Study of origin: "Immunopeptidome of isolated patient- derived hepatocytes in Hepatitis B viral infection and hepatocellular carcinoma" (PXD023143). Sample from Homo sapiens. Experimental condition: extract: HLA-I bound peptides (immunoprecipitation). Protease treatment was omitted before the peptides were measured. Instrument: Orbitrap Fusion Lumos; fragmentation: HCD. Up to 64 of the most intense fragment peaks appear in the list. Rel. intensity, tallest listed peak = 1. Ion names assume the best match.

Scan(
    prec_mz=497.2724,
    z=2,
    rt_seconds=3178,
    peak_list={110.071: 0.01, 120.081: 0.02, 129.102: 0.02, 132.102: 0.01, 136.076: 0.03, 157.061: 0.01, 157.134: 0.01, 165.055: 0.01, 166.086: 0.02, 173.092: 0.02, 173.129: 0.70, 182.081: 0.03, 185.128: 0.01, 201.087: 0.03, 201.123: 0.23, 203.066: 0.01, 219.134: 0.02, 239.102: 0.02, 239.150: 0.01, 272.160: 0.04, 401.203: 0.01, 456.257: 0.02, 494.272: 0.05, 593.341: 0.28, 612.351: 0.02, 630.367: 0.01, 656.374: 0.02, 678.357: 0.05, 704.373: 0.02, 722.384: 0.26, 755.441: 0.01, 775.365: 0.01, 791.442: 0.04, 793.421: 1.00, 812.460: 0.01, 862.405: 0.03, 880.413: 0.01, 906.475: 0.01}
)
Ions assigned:
182.081 → y1
239.102 → y2
494.272 → y4
593.341 → y5
722.384 → y6
793.421 → y7
201.123 → b2
272.160 → b3
401.203 → b4
656.374 → b6
755.441 → b7
812.460 → b8
704.373 → y6-H2O
173.129 → a2
157.134 → int. LA-CO
173.092 → int. AE-CO
185.128 → int. LA
201.087 → int. AE
456.257 → int. AEVR
136.076 → imm. Y
Likeliest peptide: SLAEVRVGY
Chance of being right: 0.99
PTMs: none | Elemental formula: C44H72N12O14 | Error: +1.2 ppm | Share of listed intensity explained: 89% | Bonds covered: 7 of 8 | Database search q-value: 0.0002 | Protein: Myogenesis-regulating glycosidase (MYORG, Q6NSJ0) | Order not fixed by the main ion series: S1-L2